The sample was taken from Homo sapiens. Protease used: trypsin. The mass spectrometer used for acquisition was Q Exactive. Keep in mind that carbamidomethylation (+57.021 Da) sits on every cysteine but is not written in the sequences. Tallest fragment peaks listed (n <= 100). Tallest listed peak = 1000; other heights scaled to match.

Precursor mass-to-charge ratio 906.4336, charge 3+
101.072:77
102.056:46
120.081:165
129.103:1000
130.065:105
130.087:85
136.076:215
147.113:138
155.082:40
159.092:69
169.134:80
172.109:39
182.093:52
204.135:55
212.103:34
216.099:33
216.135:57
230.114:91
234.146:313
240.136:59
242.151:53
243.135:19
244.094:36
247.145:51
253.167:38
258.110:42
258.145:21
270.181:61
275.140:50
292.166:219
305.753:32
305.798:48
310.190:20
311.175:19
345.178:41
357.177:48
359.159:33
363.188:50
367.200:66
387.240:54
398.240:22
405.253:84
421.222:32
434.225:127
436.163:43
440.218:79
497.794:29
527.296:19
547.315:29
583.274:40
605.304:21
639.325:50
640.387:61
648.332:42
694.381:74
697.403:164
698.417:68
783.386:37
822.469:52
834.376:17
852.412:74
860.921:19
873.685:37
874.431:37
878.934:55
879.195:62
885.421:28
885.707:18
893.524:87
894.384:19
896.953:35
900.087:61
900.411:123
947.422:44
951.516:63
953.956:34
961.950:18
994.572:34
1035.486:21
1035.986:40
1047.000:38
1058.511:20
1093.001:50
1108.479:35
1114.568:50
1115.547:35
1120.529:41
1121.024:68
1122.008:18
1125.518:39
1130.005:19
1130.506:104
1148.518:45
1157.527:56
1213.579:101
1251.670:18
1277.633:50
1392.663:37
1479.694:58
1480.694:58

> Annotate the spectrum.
{"immonium Q": 101.072, "immonium E": 102.056, "immonium F": 120.081, "y1-H2O": 129.103, "y1-NH3": 130.087, "immonium Y": 136.076, "y1": 147.113, "y2-H2O": 216.135, "y2": 234.146, "b2-NH3": 275.140, "b2": 292.166, "y3-H2O": 345.178, "internal-LQD": 357.177, "y3": 363.188, "b3-H2O": 387.240, "b3": 405.253, "y4": 434.225, "y5": 547.315, "y10++": 639.325, "b5": 648.332, "y6": 694.381, "y7": 822.469, "y14-NH3++": 852.412, "y14++": 860.921, "y8": 951.516, "y16++": 961.950, "y17++": 1035.486, "y17++ isotope": 1035.986, "y18++": 1093.001, "b9-NH3": 1108.479, "y9": 1114.568, "b9": 1125.518, "y19-NH3++": 1148.518, "y20++": 1213.579, "y10": 1277.633, "y11": 1392.663, "y12": 1479.694, "y12 isotope": 1480.694}

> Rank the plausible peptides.
YKLQDFSDQLSDYYEKFIAESK, near certain, 99%

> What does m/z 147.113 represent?
m/z: 147.113 | Ion: y1 | Description: the last residue (K), charge 1+